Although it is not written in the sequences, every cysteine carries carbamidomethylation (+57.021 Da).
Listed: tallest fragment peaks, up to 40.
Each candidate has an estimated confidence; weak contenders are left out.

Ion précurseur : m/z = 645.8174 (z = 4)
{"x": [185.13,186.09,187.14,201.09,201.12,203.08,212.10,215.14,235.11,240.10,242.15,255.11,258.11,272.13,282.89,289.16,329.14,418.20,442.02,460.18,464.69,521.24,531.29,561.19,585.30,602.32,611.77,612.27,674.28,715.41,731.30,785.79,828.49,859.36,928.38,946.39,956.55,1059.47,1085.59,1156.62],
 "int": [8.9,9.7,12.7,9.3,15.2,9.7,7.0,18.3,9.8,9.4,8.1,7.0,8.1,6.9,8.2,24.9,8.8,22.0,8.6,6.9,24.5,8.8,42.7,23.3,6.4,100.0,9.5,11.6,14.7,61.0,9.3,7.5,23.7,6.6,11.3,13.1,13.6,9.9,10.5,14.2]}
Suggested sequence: PNM[Oxidation]SDLGQSLYAMAEQLIALENR - 0.90
Elemental formula: C109H178N30O38S2
Share of listed intensity explained: 82%
Neutral mass: 2579.240 Da
Order not fixed by the main ion series: P1-N2, M3-D5, Y11-M13, N22-R23
Annotated peaks: 289.16 (y2), 418.20 (y3), 531.29 (y4), 602.32 (y5), 715.41 (y6), 828.49 (y7), 956.55 (y8), 1085.59 (y9), 1156.62 (y10), 212.10 (b2), 561.19 (b5), 674.28 (b6), 731.30 (b7), 859.36 (b8), 946.39 (b9), 1059.47 (b10), 272.13 (y2-NH3), 585.30 (y5-NH3), 928.38 (b9-H2O), 185.13 (internal-IA), 186.09 (internal-GQ), 201.09 (internal-AE), 201.12 (internal-SL), 203.08 (internal-AM), 235.11 (internal-YA), 240.10 (internal-EQ-H2O), 242.15 (internal-QL), 258.11 (internal-EQ), 329.14 (internal-AEQ), 460.18 (internal-MAEQ)

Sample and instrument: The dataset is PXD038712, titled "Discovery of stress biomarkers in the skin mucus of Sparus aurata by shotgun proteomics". Sample origin: Sparus aurata. Recorded for this sample: material: skin mucus; treatment: repeated net-handling. Cleavage enzyme: trypsin. Mass spectrometer used: Q Exactive.